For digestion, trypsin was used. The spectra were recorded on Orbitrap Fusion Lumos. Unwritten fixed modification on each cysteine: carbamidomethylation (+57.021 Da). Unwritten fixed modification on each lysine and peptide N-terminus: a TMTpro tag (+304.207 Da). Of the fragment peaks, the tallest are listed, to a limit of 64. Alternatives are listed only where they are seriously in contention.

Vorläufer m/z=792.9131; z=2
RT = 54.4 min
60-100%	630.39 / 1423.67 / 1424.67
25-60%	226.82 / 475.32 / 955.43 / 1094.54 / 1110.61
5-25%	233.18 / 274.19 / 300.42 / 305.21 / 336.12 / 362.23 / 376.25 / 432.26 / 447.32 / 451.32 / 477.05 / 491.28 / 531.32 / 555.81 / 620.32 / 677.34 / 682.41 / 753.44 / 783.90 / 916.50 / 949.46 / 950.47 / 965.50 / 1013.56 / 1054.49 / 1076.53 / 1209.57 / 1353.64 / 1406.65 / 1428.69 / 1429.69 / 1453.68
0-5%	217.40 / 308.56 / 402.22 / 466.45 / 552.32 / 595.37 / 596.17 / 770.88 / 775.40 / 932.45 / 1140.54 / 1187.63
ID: ADEGYDVVGTVR - secure
Mods: only the fixed ones
Share of listed intensity explained: 32%
Bond coverage: 8 of 11
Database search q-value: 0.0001
Precursor neutral mass: 1583.812 Da
Residues whose order the peaks leave open: Y5-D6, G9-T10, V11-R12
Assigned peaks:
y(2): 274.19
whole tag: 305.21
int GYD: 336.12
b(1): 376.25
y(4): 432.26
b(2): 491.28
y(5): 531.32
b(3): 620.32
y(6): 630.39
b(4): 677.34
p-H2O(2+): 783.90
b(6): 955.43
y(9): 965.50
b(7): 1054.49
y(10)-H2O: 1076.53
y(10): 1094.54
y(11): 1209.57